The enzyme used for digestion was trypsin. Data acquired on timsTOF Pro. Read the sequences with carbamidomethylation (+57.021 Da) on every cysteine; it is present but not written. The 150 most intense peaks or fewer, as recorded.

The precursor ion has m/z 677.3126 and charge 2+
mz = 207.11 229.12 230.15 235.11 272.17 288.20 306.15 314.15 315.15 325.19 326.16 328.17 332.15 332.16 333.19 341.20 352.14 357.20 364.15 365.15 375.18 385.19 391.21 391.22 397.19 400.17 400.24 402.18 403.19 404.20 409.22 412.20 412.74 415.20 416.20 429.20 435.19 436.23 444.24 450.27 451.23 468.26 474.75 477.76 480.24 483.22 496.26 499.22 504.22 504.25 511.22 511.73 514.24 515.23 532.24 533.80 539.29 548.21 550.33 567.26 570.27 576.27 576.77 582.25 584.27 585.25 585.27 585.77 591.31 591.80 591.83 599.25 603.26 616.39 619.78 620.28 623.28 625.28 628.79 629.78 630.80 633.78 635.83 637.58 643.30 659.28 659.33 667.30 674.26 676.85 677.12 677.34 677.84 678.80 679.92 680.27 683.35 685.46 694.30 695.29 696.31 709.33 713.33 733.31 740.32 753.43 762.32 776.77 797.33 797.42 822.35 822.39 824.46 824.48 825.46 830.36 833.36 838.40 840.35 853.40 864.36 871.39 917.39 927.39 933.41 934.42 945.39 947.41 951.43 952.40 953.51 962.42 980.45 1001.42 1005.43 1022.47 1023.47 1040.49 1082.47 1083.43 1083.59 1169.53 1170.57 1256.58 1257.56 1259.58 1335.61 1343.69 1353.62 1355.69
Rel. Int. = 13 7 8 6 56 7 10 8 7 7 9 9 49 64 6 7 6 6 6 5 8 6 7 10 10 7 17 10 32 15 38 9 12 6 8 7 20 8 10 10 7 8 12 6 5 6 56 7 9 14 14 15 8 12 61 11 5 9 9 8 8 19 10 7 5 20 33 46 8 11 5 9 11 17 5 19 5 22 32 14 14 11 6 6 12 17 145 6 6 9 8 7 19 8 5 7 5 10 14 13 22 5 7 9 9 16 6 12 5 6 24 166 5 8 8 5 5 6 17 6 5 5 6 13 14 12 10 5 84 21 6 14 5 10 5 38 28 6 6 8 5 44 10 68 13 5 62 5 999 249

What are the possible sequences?
PSFAEYYSHPR
Reliability: 0.99

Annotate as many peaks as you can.
1353.62 is precursor, 822.39 is y6, 659.33 is y5, 951.43 is y7, 1256.58 is y10, 332.16 is b3, 532.24 is b5, 272.17 is y2, 496.26 is y4, 585.77 is y9(2+) iso1, 1169.53 is y9, 409.22 is y3, 1022.47 is y8, 585.27 is y9(2+), 628.79 is y10(2+), 403.19 is b4, 1023.47 is y8 iso1, 435.19 is SFAE internal, 576.27 is y9-18(2+), 620.28 is y10-17(2+), 840.35 is b7-18, 511.73 is y8(2+), 404.20 is b4 iso1, 504.25 is a5, 933.41 is y7-18, 511.22 is FAEY internal, 927.39 is b8-18, 934.42 is y7-18 iso1, 945.39 is b8, 576.77 is y9-18(2+) iso1, 306.15 is SFA internal, 391.22 is y3-18, 314.15 is b3-18, 385.19 is b4-18, 1082.47 is b9, 619.78 is y10-18(2+), 1005.43 is y8-17

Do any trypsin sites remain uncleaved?
No site was missed.

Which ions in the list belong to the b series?
b3, b4, b5, b8 and b9.

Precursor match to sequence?
Theoretical m/z = 677.3148, thus error = -3.2 ppm.